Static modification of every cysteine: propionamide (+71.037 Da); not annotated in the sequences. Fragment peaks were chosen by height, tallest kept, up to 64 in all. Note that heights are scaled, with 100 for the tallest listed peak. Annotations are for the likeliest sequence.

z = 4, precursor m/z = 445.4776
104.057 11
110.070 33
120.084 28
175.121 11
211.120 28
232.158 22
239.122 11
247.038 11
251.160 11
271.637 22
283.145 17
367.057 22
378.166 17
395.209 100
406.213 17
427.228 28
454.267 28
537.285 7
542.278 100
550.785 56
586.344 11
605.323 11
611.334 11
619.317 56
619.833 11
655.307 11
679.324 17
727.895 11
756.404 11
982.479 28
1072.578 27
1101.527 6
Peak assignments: {"175.12": "y1+", "395.21": "y3+", "542.28": "y4+", "271.64": "y4++", "679.32": "y5+", "550.79": "b9++", "619.32": "b10++", "211.12": "b2-NH3+", "110.07": "imm. H", "120.08": "imm. F"}
Call: ARPEYMRPVHFYGR (prob. 90%)
Monoisotopic mass: 1777.8835 Da | Precursor mass error: -1.2 ppm | Bonds covered: 4 of 13 | Measured neutral mass: 1777.881 Da

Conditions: Organism: Dicentrarchus labrax. Experimental condition: run type: pooled QC. Cleavage enzyme: trypsin. Data acquired on TripleTOF 5600.